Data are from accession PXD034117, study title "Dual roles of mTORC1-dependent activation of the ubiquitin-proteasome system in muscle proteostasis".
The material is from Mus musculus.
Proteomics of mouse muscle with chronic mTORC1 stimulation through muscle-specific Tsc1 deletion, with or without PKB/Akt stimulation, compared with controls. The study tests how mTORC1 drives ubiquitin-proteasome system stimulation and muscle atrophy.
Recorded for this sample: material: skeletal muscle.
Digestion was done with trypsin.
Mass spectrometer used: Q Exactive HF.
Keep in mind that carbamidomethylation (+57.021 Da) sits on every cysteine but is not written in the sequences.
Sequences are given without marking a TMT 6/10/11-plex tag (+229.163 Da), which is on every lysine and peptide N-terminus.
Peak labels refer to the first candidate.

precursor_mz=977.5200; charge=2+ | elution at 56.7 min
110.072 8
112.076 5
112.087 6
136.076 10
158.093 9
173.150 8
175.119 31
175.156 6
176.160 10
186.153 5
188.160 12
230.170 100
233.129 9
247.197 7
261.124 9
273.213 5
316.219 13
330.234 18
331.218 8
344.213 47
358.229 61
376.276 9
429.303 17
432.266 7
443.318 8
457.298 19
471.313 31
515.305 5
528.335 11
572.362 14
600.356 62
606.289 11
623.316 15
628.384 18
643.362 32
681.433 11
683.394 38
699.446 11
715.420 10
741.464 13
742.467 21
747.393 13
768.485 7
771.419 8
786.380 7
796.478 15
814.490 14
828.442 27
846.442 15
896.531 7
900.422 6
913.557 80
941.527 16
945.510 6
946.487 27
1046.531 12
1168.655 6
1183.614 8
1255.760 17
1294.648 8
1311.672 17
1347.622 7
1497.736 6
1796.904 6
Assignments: y1 +R = 175.12; y5 = 623.32; y6 +Y = 786.38; y7 +N = 900.42; y10 +GII = 1183.61; y11 +Q = 1311.67; y13 +AD = 1497.74; b1 +N = 344.21; b2 +L = 457.30; b3 +A = 528.34; b4 +D = 643.36; b5 +Q = 771.42; b6 +G = 828.44; b7 +I = 941.53; b9 +IN = 1168.66; y1-17 = 158.09; y5-17 = 606.29; y11-17 = 1294.65; a1 = 316.22; a2 = 429.30; imm R-17 = 112.09; imm Y = 136.08; cleaved tag = 230.17
Call: NLADQGIINYPYSTR
Reliability: 99%
Competing matches: n/a
Modifications: only the fixed ones | Molecular formula: C84[13C]4H137N22[15N]O27 | Theoretical neutral mass: 1953.0159 Da | Backbone bonds with an ion: 11 of 14 | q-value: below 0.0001 | Protein: von Willebrand factor A domain-containing protein 8 (Vwa8, Q8CC88) | Taxon: Mus musculus | Precursor neutral mass: 1953.025 Da | Residues the ladder does not order: P11-T14